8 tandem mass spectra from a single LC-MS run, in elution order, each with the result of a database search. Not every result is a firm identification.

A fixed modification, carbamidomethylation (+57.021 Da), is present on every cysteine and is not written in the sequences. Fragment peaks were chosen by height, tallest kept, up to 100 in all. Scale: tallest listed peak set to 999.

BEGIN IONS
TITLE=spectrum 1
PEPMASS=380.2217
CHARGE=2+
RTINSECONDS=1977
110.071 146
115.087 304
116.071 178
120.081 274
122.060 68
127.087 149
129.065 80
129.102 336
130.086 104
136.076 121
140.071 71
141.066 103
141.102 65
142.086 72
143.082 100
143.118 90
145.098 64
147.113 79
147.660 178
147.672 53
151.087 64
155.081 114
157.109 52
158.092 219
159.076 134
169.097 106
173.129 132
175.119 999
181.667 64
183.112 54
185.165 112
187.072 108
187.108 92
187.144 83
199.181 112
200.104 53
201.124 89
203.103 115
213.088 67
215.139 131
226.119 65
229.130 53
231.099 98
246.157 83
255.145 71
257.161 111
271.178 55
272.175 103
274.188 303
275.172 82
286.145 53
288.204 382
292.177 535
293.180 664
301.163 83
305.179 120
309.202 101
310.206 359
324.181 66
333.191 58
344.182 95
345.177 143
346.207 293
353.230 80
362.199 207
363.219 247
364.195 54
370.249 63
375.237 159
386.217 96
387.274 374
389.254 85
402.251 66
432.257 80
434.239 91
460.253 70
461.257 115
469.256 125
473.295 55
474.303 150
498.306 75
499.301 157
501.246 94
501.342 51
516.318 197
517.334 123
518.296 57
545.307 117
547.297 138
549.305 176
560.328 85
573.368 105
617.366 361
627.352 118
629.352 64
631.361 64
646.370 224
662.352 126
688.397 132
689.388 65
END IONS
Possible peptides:
1) AATELVR 0.90
Modifications: none
Calculated monoisotopic mass: 758.4287 Da
Precursor error: +0.3 ppm
Explained intensity: 24%
Cleavages seen: 6 of 6
Peak annotations: y1+ at 175.119, y2+ at 274.188, y3+ at 387.274, y4+ at 516.318, y5+ at 617.366, y6+ at 688.397, b2+ at 143.082, y1-H2O+ at 157.109, y1-NH3+ at 158.092, y2-NH3+ at 257.161, y3-NH3+ at 370.249, y4-H2O+ at 498.306, b3-H2O+ at 226.119, a2+ at 115.087, int(TEL) at 344.182

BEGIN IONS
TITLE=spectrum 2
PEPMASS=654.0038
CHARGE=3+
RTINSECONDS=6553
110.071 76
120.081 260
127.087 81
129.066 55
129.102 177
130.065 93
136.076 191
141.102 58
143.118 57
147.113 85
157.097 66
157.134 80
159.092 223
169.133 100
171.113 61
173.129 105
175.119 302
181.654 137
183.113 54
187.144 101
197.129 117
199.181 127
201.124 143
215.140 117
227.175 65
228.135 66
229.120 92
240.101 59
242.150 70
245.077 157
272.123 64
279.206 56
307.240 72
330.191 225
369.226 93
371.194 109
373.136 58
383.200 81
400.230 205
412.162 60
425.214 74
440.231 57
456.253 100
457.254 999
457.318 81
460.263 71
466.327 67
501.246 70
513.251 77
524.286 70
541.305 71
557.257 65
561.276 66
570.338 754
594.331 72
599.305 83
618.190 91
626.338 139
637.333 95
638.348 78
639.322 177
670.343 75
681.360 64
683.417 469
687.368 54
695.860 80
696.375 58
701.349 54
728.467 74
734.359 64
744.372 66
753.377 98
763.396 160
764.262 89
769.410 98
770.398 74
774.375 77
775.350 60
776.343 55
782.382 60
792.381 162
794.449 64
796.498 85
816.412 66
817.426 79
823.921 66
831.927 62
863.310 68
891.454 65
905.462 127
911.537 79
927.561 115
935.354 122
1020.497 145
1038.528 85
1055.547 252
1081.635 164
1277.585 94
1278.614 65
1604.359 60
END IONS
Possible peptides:
1) ITW[Trp->Kynurenin]SNWIDEQLLGPQR 0.45
2) ITWSNW[Trp->Kynurenin]IDEQLLGPQR 0.45
3) another sequence or form 0.10
Source protein: Conserved protein (Rv0831c, O53842)
Location: 147-162
Peak annotations under the best match: y1+ at 175.119, y3+ at 400.230, y4+ at 457.254, y5+ at 570.338, y6+ at 683.417, y9+ at 1055.547, b2+ at 215.140, b6+ at 792.381, b7+ at 905.462, b8+ at 1020.497, b10+ at 1277.585, y3-NH3+ at 383.200, y4-NH3+ at 440.231, y7-NH3+ at 794.449, y9-NH3+ at 1038.528, b2-H2O+ at 197.129, b6-NH3+ at 775.350, a2+ at 187.144, int(EQL) at 371.194, int(DEQ) at 373.136, int(SNWI) at 501.246, imm. W at 159.092

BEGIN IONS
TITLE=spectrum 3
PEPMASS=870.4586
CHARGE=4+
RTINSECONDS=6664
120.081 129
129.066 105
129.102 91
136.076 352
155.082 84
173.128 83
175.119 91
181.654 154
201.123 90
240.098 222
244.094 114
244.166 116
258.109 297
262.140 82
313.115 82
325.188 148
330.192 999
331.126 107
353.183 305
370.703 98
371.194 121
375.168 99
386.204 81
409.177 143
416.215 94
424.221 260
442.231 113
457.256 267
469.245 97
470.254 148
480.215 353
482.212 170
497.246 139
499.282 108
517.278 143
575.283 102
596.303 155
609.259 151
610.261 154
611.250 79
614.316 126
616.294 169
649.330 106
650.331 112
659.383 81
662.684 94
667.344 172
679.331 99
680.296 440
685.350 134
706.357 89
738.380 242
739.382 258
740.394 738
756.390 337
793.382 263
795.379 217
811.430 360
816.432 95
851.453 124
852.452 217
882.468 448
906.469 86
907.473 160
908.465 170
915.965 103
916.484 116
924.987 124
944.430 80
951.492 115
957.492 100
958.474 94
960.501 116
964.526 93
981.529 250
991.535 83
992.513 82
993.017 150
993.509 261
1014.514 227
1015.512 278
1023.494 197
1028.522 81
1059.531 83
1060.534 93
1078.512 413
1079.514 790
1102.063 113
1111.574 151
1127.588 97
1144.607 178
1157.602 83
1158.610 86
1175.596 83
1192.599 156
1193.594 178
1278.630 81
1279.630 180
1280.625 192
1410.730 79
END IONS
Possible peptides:
1) FAPYNLSPTAIRPSYGLAEATLYVAAPEAGAAPK isolated at M+1 0.90
Modifications: none
Calculated monoisotopic mass: 3476.7980 Da
Explained intensity: 30%
Cleavages seen: 12 of 33
Source protein: Long-chain-fatty-acid--AMP ligase FadD26 (fadD26, P9WQ43)
Location: 315-348
Peak annotations: y2+ at 244.166, y8+ at 740.394, y8++ at 370.703, y9+ at 811.430, y10+ at 882.468, y11+ at 981.529, y12+ at 1144.607, b6+ at 706.357, b7+ at 793.382, b11+ at 1175.596, b17++ at 924.987, b18++ at 960.501, b20++ at 1060.534, y1-H2O+ at 129.102, y11-NH3+ at 964.526, y12-NH3+ at 1127.588, b11-H2O+ at 1157.602, b13-H2O+ at 1410.730, b17-H2O++ at 915.965, b17-NH3++ at 916.484, b18-H2O++ at 951.492, b21-H2O++ at 1102.063, b22-H2O++ at 1158.610, int(EAG-H2O) at 240.098, int(EAG) at 258.109, int(GLAE) at 371.194, int(PYN) at 375.168, int(PYNLS) at 575.283, imm. F at 120.081, imm. Y at 136.076

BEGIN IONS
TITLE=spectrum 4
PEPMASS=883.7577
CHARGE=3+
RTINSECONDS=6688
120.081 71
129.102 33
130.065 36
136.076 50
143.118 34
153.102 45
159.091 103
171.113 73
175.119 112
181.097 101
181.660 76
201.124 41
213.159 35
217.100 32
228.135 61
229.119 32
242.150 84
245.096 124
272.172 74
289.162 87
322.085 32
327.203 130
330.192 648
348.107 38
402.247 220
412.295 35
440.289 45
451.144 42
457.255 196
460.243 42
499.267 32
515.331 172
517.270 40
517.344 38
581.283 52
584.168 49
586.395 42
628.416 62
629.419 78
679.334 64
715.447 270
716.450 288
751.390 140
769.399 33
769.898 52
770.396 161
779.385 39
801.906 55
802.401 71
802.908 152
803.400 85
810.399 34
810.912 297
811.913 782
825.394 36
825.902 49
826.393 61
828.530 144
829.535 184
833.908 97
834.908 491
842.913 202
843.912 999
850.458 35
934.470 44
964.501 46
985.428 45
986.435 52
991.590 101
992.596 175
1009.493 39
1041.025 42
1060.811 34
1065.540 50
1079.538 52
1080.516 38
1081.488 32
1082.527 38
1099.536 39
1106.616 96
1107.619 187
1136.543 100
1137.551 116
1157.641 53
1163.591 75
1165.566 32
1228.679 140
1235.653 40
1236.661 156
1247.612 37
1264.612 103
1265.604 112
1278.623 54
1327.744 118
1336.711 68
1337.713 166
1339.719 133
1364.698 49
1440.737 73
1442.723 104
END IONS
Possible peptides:
1) MENPAGTVGEIWVQGDNVGLGYWR isolated at M+1 0.90
Modifications: none
Calculated monoisotopic mass: 2647.2489 Da
Explained intensity: 9%
Cleavages seen: 9 of 23
Source protein: 4-hydroxyphenylalkanoate adenylyltransferase (fadD29, P95141)
Location: 431-454
Peak annotations: y1+ at 175.119, y4+ at 581.283, y6+ at 751.390, y7+ at 850.458, y8+ at 964.501, y9+ at 1079.538, y10+ at 1136.543, y11+ at 1264.612, b10+ at 986.435, y20-NH3++ at 1080.516, b11-H2O+ at 1081.488, imm. Y at 136.076, imm. W at 159.091, y10+ M+1 at 1137.551

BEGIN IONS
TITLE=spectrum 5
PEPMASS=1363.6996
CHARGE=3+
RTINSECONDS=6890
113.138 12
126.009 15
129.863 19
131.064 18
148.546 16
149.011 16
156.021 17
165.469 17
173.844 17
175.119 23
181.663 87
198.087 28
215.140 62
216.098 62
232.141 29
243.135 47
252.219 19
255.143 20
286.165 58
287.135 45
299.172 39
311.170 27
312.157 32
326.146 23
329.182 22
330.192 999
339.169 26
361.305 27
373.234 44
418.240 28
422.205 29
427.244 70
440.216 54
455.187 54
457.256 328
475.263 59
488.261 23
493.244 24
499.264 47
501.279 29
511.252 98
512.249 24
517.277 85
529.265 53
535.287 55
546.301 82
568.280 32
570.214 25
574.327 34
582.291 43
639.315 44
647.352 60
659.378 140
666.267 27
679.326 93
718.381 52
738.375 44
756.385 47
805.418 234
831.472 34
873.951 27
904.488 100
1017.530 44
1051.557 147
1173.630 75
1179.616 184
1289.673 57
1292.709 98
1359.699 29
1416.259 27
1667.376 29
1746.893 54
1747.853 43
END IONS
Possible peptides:
1) ELSQAAGVLNADGVADRVTFIVDPNNEIQFVSATAGSVGR isolated at M+1 0.85
2) another sequence or form 0.15
Modifications: none
Calculated monoisotopic mass: 4087.0611 Da
Explained intensity: 50%
Cleavages seen: 16 of 39
Source protein: Alkyl hydroperoxide reductase C (ahpC, P9WQB7)
Location: 117-156
Peak annotations: y1+ at 175.119, y2+ at 232.141, y4+ at 418.240, y5+ at 475.263, y6+ at 546.301, y7+ at 647.352, y8+ at 718.381, y9+ at 805.418, y10+ at 904.488, y11+ at 1051.557, y12+ at 1179.616, y13+ at 1292.709, y17+ at 1746.893, y17++ at 873.951, b2+ at 243.135, b5+ at 529.265, b8+ at 756.385, y5-H2O+ at 457.256, y11-H2O++ at 517.277, b3-H2O+ at 312.157, b4-H2O+ at 440.216, b5-H2O+ at 511.252, b6-H2O+ at 582.291, b7-H2O+ at 639.315, b8-H2O+ at 738.375, a2+ at 215.140, int(SQ-H2O) at 198.087, int(SQ) at 216.098, int(SQA) at 287.135, int(LNA) at 299.172, int(LSQ-H2O) at 311.170, int(PNN) at 326.146, int(LSQ) at 329.182, int(PNNE) at 455.187

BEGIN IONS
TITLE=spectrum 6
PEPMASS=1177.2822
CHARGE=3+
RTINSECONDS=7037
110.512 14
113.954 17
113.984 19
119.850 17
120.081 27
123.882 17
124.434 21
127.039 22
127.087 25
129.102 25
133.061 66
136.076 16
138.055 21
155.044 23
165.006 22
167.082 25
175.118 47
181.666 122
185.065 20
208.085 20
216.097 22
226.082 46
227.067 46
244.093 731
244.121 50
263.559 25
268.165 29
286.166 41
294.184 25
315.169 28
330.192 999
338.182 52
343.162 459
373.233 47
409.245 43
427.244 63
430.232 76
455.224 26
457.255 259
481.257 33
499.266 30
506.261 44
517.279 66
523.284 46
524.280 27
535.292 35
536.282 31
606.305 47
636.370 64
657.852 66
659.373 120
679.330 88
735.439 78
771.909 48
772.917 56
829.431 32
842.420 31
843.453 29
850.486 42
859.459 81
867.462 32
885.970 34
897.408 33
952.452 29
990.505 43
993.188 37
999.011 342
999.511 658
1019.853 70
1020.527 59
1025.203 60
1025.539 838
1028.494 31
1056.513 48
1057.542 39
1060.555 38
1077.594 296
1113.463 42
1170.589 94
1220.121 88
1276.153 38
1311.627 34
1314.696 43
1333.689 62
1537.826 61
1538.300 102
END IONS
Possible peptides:
1) DQVIPPTLNLVN[Deamidated]LDPEIDLDVVAGEPRPGNYR 0.75
2) DQVIPPTLNLVNLDPEIDLDVVAGEPRPGNYR isolated at M+1 0.05
3) another sequence or form 0.20
Peak annotations under the best match: y1+ at 175.118, y2+ at 338.182, y5+ at 606.305, y7+ at 859.459, y7++ at 430.232, y12+ at 1314.696, y12++ at 657.852, y14++ at 771.909, y15++ at 829.431, y16++ at 885.970, y18++ at 999.011, y19++ at 1056.513, y21++ at 1170.589, y22++ at 1220.121, y24++ at 1333.689, b2+ at 244.093, b3+ at 343.162, y7-NH3+ at 842.420, y9-NH3+ at 1028.494, y18-NH3++ at 990.505, b2-H2O+ at 226.082, b2-NH3+ at 227.067, b5-H2O+ at 535.292, a2+ at 216.097, a3+ at 315.169, int(IPPT) at 409.245, int(PPTLNL) at 636.370, imm. Y at 136.076, y18++ M+1 at 999.511

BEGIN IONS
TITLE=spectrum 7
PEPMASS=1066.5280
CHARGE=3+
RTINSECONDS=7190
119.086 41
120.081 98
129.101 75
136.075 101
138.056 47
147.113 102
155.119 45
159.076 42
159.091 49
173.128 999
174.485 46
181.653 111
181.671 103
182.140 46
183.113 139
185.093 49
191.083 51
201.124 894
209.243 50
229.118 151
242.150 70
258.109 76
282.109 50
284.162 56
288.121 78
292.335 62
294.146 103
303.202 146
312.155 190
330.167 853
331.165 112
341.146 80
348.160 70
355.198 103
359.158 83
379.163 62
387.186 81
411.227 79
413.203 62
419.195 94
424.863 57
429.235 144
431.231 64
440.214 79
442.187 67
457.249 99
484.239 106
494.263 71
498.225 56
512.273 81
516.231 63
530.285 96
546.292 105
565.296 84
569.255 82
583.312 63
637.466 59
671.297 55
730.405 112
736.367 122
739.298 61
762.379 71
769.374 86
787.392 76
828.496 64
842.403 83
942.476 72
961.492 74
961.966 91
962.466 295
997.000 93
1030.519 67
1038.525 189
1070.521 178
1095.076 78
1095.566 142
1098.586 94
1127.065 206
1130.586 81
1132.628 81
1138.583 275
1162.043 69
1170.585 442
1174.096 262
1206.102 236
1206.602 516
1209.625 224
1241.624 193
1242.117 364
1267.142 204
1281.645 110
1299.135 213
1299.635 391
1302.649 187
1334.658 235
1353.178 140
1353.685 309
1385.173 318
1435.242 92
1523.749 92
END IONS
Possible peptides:
1) TVEVTADAASIM[Oxidation]AIVADIERYPEW[Trp->Kynurenin]NEGVK 0.90
Modifications: oxidation on M12 and oxidation to kynurenine on W24
Calculated monoisotopic mass: 3196.5598 Da
Precursor error: +0.7 ppm
Explained intensity: 76%
Cleavages seen: 19 of 28
Source protein: Conserved protein TB18.5 (TB18.5, L7N657)
Location: 22-50
Peak annotations: y1+ at 147.113, y3+ at 303.202, y5+ at 546.292, y6+ at 736.367, y8+ at 962.466, y10+ at 1281.645, y12+ at 1523.749, y12++ at 762.379, y16++ at 961.492, y17++ at 997.000, y18++ at 1070.521, y19++ at 1127.065, y20++ at 1170.585, y21++ at 1206.102, y22++ at 1241.624, y23++ at 1299.135, y24++ at 1334.658, y25++ at 1385.173, b2+ at 201.124, b3+ at 330.167, b4+ at 429.235, b5+ at 530.285, b8+ at 787.392, y1-H2O+ at 129.101, y18-CH4SO++ at 1038.525, y19-CH4SO++ at 1095.076, y20-CH4SO++ at 1138.583, y21-CH4SO++ at 1174.096, y22-CH4SO++ at 1209.625, y23-CH4SO++ at 1267.142, y24-CH4SO++ at 1302.649, y25-CH4SO++ at 1353.178, b2-H2O+ at 183.113, b3-H2O+ at 312.155, b4-H2O+ at 411.227, b5-H2O+ at 512.273, b6-H2O+ at 583.312, b8-H2O+ at 769.374, a2+ at 173.128, int(AS) at 159.076, int(VE) at 229.118, int(ADA) at 258.109, int(TAD) at 288.121, int(SIM[Oxidation]) at 348.160, int(TADA) at 359.158, int(VTAD) at 387.186, int(ASIM[Oxidation]) at 419.195, int(M[Oxidation]AIV) at 431.231, imm. Y at 136.075, imm. W at 159.091, y21++ M+1 at 1206.602, y22++ M+1 at 1242.117, y23++ M+1 at 1299.635, y25-CH4SO++ M+1 at 1353.685

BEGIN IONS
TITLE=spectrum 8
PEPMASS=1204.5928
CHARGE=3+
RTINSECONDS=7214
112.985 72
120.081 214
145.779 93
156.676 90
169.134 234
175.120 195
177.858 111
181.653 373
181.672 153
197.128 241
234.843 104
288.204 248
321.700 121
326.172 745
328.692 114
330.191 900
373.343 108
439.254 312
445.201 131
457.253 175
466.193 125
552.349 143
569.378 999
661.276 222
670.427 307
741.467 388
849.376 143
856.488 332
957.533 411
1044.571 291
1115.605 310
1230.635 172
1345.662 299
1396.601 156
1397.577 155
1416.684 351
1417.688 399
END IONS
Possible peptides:
1) QAFDSFLDQQTDFPVEIIVADDASTDATPAIIR isolated at M+2 0.90
Modifications: none
Calculated monoisotopic mass: 3608.7522 Da
Explained intensity: 60%
Cleavages seen: 12 of 32
Source protein: Probable sugar transferase (Rv1516c, P71795)
Location: 24-56
Peak annotations: y1+ at 175.120, y2+ at 288.204, y5+ at 569.378, y6+ at 670.427, y7+ at 741.467, y8+ at 856.488, y9+ at 957.533, y10+ at 1044.571, y11+ at 1115.605, y12+ at 1230.635, y13+ at 1345.662, b12+ at 1396.601, y5-NH3+ at 552.349, int(PV-CO) at 169.134, int(PV) at 197.128, int(PVE) at 326.172, int(PVEI) at 439.254, imm. F at 120.081

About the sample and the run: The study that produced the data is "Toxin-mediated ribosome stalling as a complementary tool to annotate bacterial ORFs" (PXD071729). The biological source of the sample is Mycobacterium tuberculosis H37Rv. Cultures induced with anhydrotetracycline 36 h, labelled with azidohomoalanine 12 h; newly synthesized proteins captured on alkyne click-chemistry resin, on-column trypsin digestion; label-free LC-MS/MS on Orbitrap Eclipse. Digestion enzyme: trypsin. MS instrument: Orbitrap Eclipse.